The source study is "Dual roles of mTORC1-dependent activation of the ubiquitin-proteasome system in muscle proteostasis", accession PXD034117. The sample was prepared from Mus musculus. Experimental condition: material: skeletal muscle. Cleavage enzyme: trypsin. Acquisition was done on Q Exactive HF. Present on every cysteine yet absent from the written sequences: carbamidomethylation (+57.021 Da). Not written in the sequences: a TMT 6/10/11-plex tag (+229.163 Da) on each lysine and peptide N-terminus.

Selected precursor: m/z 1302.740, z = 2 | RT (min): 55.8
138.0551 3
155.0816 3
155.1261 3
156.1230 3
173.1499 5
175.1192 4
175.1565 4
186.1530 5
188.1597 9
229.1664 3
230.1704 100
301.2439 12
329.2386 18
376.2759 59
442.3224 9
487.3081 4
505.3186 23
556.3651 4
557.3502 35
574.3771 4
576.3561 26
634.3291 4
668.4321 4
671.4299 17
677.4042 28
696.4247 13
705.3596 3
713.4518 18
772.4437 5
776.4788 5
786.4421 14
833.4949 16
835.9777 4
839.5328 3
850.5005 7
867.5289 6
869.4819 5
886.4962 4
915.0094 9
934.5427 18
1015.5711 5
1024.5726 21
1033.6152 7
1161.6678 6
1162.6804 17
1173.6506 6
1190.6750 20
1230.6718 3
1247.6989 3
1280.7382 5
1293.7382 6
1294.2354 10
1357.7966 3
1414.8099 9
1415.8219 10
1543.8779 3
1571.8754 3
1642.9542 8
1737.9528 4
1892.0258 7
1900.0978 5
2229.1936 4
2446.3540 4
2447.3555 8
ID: VLDRPGPPEGPVQVTGVTAEK (confidence 0.90)
Mods: only the fixed ones
Molecular formula: C110[13C]8H196N28[15N]2O35
Calculated monoisotopic mass: 2603.4688 Da
Cleavages seen: 16 of 20
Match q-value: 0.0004
Protein: Titin (Ttn, A2ASS6)
Location: 25504-25524
Organism: Mus musculus
Order not shown by the fragments: P5-G6, P7-E9, P11-V12
Annotated peaks: 155.0816 [internal PG], 230.1704 [whole tag], 301.2439 [a1], 329.2386 [b1], 376.2759 [y1], 442.3224 [b2], 487.3081 [y2-H2O], 505.3186 [y2], 557.3502 [b3], 576.3561 [y3], 677.4042 [y4], 696.4247 [b4-NH3], 713.4518 [b4], 776.4788 [y5], 786.4421 [b13++], 833.4949 [y6], 835.9777 [b14++], 839.5328 [a6], 850.5005 [b6-NH3], 867.5289 [b6], 869.4819 [y15++], 886.4962 [b15++], 915.0094 [b16++], 934.5427 [y7], 1015.5711 [y18-H2O++], 1024.5726 [y18++], 1033.6152 [y8], 1161.6678 [y9], 1162.6804 [a9], 1173.6506 [b9-NH3], 1190.6750 [b9], 1230.6718 [b10-NH3], 1247.6989 [b10], 1293.7382 [prec-H2O++], 1294.2354 [prec-NH3++], 1357.7966 [y11], 1414.8099 [y12], 1415.8219 [y12 M+1], 1543.8779 [a13], 1571.8754 [b13], 1737.9528 [y15], 1892.0258 [y17], 2229.1936 [b20]